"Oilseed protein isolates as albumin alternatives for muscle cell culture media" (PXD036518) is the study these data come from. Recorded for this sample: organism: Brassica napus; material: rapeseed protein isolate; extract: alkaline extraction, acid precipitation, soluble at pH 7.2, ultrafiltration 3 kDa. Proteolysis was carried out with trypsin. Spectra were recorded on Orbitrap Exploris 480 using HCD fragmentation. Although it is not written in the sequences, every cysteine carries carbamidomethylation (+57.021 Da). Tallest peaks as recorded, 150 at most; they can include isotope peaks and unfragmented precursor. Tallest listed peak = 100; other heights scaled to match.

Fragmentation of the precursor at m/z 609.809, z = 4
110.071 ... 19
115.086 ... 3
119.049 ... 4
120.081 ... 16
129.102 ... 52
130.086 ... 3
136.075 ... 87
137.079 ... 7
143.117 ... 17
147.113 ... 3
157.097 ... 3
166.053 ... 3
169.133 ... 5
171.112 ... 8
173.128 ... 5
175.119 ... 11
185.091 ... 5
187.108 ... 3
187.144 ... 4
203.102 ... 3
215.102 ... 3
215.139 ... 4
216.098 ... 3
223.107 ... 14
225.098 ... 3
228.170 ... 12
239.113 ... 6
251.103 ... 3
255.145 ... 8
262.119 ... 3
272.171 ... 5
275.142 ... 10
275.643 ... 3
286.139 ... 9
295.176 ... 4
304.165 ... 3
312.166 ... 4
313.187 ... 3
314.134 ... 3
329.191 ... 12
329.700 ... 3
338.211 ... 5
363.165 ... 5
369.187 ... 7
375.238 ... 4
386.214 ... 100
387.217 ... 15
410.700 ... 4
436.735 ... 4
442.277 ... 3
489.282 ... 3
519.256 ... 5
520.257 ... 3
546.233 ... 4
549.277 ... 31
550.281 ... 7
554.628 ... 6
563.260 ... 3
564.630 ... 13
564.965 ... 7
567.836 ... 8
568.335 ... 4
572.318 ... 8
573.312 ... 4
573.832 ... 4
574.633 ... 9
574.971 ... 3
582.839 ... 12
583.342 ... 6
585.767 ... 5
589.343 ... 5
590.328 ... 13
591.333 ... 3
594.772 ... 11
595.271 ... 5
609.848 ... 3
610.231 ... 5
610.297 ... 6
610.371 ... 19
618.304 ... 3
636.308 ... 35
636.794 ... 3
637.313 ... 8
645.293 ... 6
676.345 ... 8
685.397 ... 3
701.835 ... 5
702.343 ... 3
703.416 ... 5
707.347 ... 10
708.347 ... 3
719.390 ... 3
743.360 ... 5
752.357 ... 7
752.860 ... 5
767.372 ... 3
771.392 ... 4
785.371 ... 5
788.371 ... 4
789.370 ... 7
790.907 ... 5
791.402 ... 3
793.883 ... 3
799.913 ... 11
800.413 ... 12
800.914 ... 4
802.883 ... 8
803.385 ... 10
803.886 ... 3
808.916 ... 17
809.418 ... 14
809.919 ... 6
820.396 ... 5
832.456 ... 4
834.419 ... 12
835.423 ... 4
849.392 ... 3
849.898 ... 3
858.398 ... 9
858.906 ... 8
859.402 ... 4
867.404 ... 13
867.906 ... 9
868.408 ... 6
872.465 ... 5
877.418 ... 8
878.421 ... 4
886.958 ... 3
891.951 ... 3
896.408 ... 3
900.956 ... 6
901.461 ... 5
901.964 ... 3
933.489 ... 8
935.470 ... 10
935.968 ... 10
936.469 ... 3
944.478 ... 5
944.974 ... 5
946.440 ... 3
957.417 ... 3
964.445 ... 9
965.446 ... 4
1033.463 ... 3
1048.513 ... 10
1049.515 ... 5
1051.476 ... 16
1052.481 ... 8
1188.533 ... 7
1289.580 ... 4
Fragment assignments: y(1) 175.119 | y(2) 272.171 | y(3) 329.191 | y(4) 386.214 | y(5) 549.277 | y(5)^2+ 275.142 | y(6) 636.308 | y(7) 707.347 | y(8) 820.396 | y(8)^2+ 410.700 | y(9) 877.418 | y(10) 964.445 | y(11) 1051.476 | y(12) 1188.533 | y(12)^2+ 594.772 | y(13) 1289.580 | y(13)^2+ 645.293 | y(14)^2+ 701.835 | y(15)^2+ 752.357 | y(16)^2+ 802.883 | y(17)^2+ 867.404 | b(2) 228.170 | b(3) 375.238 | b(4) 489.282 | b(5) 590.328 | b(6) 703.416 | b(7) 832.456 | b(15)^2+ 808.916 | b(17)^2+ 900.956 | b(18)^2+ 944.478 | y(2)-NH3 255.145 | y(3)-NH3 312.166 | y(4)-NH3 369.187 | y(6)-H2O 618.304 | y(10)-H2O 946.440 | y(11)-H2O 1033.463 | y(12)-H2O^2+ 585.767 | y(15)-H2O^2+ 743.360 | y(16)-H2O^2+ 793.883 | y(17)-H2O^2+ 858.398 | b(5)-H2O 572.318 | b(6)-H2O 685.397 | b(14)-H2O^2+ 771.392 | b(15)-H2O^2+ 799.913 | b(17)-H2O^2+ 891.951 | b(18)-H2O^2+ 935.470 | int. P[Oxidation]A-CO 157.097 | int. P[Oxidation]A 185.091 | int. TI-CO 187.144 | int. TT 203.102 | int. TI 215.139 | int. NT 216.098 | int. SY-CO 223.107 | int. HS 225.098 | int. TH 239.113 | int. SY 251.103 | int. FN 262.119 | int. FNT 363.165 | imm H 110.071 | imm F 120.081 | imm Y 136.075 | imm Y M+1 137.079 | y(5)^2+ M+1 275.643 | y(4) M+1 387.217 | y(5) M+1 550.281 | b(5) M+1 591.333 | y(12)^2+ M+1 595.271 | y(6) M+1 637.313 | y(14)^2+ M+1 702.343 | y(7) M+1 708.347 | y(15)^2+ M+1 752.860 | b(15)-H2O^2+ M+1 800.413 | b(15)-H2O^2+ M+2 800.914 | y(16)^2+ M+1 803.385 | y(16)^2+ M+2 803.886 | b(15)^2+ M+1 809.418 | b(15)^2+ M+2 809.919 | y(17)-H2O^2+ M+1 858.906 | y(17)-H2O^2+ M+2 859.402 | y(17)^2+ M+1 867.906 | y(17)^2+ M+2 868.408 | y(9) M+1 878.421 | b(17)^2+ M+1 901.461 | b(17)^2+ M+2 901.964 | b(18)-H2O^2+ M+1 935.968 | b(18)-H2O^2+ M+2 936.469 | b(18)^2+ M+1 944.974 | y(10) M+1 965.446 | y(11) M+1 1052.481
Best candidate: VKFNTIETTLTHSSGP[Oxidation]ASYGGPR - 0.90
Modified residues: oxidation on P16
Calculated monoisotopic mass: 2435.2081 Da
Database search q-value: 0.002
Precursor neutral mass: 2435.207 Da
Residues whose order the peaks leave open: V1-K2